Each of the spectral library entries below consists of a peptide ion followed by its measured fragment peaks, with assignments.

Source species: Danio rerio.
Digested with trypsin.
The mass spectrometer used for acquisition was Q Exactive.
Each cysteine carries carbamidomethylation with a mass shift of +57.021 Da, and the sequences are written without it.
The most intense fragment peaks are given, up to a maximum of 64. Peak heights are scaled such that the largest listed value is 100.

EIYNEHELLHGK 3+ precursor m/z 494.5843
110.072 35 imm H
120.081 14
129.066 23
129.102 26 y1-H2O
130.086 10 y1-NH3
136.076 100 imm Y
143.118 9
147.113 16 y1
173.128 7
175.119 19
183.076 7
186.123 5 y2-H2O
197.128 85
200.103 10
201.123 8
204.134 24 y2
215.139 57 a2
216.098 5 internal-NE-CO
218.150 5
225.123 13 b2-H2O
233.091 5
241.081 10
243.133 9 b2
244.093 5 internal-NE
251.150 8 internal-LH
259.092 8
260.196 6
267.110 6 internal-EH
278.113 11 internal-YN
286.103 7
286.151 6
302.083 4
303.177 15
319.111 14
341.192 19 y3
354.167 6
416.262 15
417.232 18 y7++
454.277 7 y4
466.179 6
472.751 12 y8-H2O++
486.749 5
487.300 32
521.261 6
530.262 7 y9-NH3++
533.255 5
538.778 17 y9++
544.269 4
567.364 7 y5
598.328 5
611.798 5 y10-NH3++
616.341 28
619.312 9
620.309 21 y10++
632.324 7
642.335 8
696.404 12 y6
706.344 9
727.375 7
745.383 34
786.340 6 b6
789.435 16
833.463 11 y7
899.430 6
ID confidence: high